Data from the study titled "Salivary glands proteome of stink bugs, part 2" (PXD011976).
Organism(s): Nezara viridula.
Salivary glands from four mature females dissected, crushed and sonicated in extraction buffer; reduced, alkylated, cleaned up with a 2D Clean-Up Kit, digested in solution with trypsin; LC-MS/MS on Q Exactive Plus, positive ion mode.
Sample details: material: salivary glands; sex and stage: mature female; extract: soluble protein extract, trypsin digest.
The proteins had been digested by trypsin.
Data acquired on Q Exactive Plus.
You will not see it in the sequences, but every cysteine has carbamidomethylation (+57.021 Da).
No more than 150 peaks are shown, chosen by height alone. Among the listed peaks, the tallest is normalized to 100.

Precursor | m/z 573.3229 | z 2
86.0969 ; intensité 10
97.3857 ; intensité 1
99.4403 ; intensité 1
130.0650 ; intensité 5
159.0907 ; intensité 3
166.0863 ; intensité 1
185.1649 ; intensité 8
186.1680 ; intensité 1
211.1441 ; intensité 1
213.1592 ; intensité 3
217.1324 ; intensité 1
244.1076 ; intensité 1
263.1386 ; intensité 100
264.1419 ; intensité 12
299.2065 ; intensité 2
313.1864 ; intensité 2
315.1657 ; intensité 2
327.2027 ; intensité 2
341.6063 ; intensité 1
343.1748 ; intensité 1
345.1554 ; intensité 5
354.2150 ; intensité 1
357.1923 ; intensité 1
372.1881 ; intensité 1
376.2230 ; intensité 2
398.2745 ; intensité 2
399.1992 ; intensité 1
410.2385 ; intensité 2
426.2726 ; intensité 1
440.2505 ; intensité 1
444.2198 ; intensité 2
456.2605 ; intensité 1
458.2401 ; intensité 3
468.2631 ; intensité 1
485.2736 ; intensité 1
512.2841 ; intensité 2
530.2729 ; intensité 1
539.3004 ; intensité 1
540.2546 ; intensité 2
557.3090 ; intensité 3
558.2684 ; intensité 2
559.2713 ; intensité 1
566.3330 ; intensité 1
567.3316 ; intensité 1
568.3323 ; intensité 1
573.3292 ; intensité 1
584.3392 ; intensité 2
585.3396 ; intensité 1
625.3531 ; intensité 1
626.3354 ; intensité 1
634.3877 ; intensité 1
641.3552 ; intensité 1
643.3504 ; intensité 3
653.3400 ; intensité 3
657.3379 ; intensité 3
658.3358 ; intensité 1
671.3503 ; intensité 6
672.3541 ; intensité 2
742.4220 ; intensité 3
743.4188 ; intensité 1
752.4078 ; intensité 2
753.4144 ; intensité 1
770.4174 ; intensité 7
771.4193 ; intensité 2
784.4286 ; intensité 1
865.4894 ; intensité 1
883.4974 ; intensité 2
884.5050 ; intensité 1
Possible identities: {"VIGGVTGWIPF": "near certain"}
Modifications: none | Molecular formula: C57H84N12O13 | Calculated mass: 1144.6281 Da | Precursor error: +2.8 ppm | Intensity explained: 78% | Protein: Uncharacterized protein (NEZAVI_LOCUS6971, A0A9P0H836) | Location: 310-320 | Precursor neutral mass: 1144.631 Da
Ion assignments:
86.0969  immonium L/I
159.0907  immonium W
166.0863  y1
185.1649  a2
186.1680  a2 13C
211.1441  internal-IP
213.1592  b2
244.1076  internal-GW
263.1386  y2
264.1419  y2 13C
299.2065  a4
315.1657  internal-GGVT
327.2027  b4
345.1554  internal-TGW
357.1923  internal-GWI
376.2230  y3
398.2745  a5
426.2726  b5
444.2198  internal-VTGW
458.2401  internal-TGWI
566.3330  b7-H2O
584.3392  b7
585.3396  b7 13C
742.4220  a8
743.4188  a8 13C
752.4078  b8-H2O
753.4144  b8-H2O 13C
770.4174  b8
771.4193  b8 13C
865.4894  b9-H2O
883.4974  b9
884.5050  b9 13C